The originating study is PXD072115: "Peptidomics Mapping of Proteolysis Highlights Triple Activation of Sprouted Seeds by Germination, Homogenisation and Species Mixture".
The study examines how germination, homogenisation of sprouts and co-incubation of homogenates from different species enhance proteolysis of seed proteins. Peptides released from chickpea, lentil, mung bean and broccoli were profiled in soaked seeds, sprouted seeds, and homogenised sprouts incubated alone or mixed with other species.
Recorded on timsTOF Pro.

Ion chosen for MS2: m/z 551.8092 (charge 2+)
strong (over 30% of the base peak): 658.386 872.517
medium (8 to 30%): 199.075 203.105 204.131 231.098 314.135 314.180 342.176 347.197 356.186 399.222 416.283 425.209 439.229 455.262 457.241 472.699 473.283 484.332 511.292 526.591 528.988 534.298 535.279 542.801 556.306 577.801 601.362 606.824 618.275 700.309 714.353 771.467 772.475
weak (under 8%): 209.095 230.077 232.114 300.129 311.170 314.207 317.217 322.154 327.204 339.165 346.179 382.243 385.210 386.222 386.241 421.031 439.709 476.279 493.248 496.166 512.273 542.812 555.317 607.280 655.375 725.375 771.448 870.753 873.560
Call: TETLGGQVLGK
Posterior probability: 0.99
Modified residues: none | Mass error: +0.8 ppm | Precursor neutral mass: 1101.604 Da | Cleavage: one end was not made by the enzyme | Residues the ladder does not order: T1-E2, G6-Q7, G10-K11
Labelled peaks: 204.131: y(2) | 317.217: y(3) | 416.283: y(4) | 601.362: y(6) | 658.386: y(7) | 771.467: y(8) | 386.241: y(8)^2+ | 872.517: y(9) | 231.098: b(2) | 314.135: b(3)-H2O | 203.105: a(2) | 542.801: precursor-H2O^2+ | 342.176: internal GGQV